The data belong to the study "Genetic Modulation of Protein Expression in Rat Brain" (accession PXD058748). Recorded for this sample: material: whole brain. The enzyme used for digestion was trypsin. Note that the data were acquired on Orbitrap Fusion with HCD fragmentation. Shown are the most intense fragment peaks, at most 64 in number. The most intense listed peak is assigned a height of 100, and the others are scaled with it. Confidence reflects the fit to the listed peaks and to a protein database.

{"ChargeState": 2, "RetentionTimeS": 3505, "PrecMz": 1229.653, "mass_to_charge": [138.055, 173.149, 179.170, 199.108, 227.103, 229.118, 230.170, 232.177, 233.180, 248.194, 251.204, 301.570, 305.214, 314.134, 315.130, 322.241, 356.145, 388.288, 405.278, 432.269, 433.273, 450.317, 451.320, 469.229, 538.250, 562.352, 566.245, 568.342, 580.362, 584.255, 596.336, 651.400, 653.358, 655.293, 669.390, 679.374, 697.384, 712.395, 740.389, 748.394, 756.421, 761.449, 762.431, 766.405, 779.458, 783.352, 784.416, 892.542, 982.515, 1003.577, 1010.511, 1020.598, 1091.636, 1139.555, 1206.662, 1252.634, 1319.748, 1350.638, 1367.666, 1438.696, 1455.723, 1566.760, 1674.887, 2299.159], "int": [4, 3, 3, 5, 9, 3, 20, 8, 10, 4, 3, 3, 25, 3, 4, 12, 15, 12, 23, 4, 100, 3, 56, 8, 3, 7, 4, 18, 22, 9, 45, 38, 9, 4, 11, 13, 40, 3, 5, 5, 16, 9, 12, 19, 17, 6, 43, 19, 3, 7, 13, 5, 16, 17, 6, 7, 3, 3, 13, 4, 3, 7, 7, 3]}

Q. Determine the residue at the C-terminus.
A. That is lysine (K).

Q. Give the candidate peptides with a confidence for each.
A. [+304.2071]-QYTSPEEIDAQLQAEK[+304.2071] - 99%

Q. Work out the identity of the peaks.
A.
| m/z | ion |
|---|---|
| 451.320 | y_1 |
| 580.362 | y_2 |
| 651.400 | y_3 |
| 779.458 | y_4 |
| 892.542 | y_5 |
| 1020.598 | y_6 |
| 1091.636 | y_7 |
| 1206.662 | y_8 |
| 1319.748 | y_9 |
| 1674.887 | y_12 |
| 433.273 | b_1 |
| 596.336 | b_2 |
| 697.384 | b_3 |
| 784.416 | b_4 |
| 1010.511 | b_6 |
| 1139.555 | b_7 |
| 1252.634 | b_8 |
| 1367.666 | b_9 |
| 1438.696 | b_10 |
| 1566.760 | b_11 |
| 562.352 | y_2-H2O |
| 761.449 | y_4-H2O |
| 762.431 | y_4-NH3 |
| 1003.577 | y_6-NH3 |
| 679.374 | b_3-H2O |
| 766.405 | b_4-H2O |
| 1350.638 | b_9-NH3 |
| 405.278 | a_1 |
| 568.342 | a_2 |
| 669.390 | a_3 |
| 756.421 | a_4 |
| 982.515 | a_6 |
| 199.108 | int(PE-CO) |
| 227.103 | int(PE) |
| 229.118 | int(ID) |
| 314.134 | int(SPE) |
| 315.130 | int(DAQ) |
| 356.145 | int(PEE) |
| 469.229 | int(PEEI) |
| 584.255 | int(PEEID) |
| 655.293 | int(PEEIDA) |
| 305.214 | tag ion |

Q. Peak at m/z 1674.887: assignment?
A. mz=1674.887; ion=y_12; description=the last 12 residues (PEEIDAQLQAEK), charge 1+

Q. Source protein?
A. 28 kDa heat- and acid-stable phosphoprotein (Pdap1, Q62785), residues 16 to 31.

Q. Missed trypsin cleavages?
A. No missed sites.

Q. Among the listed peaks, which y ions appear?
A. y1, y2, y3, y4, y5, y6, y7, y8, y9 and y12.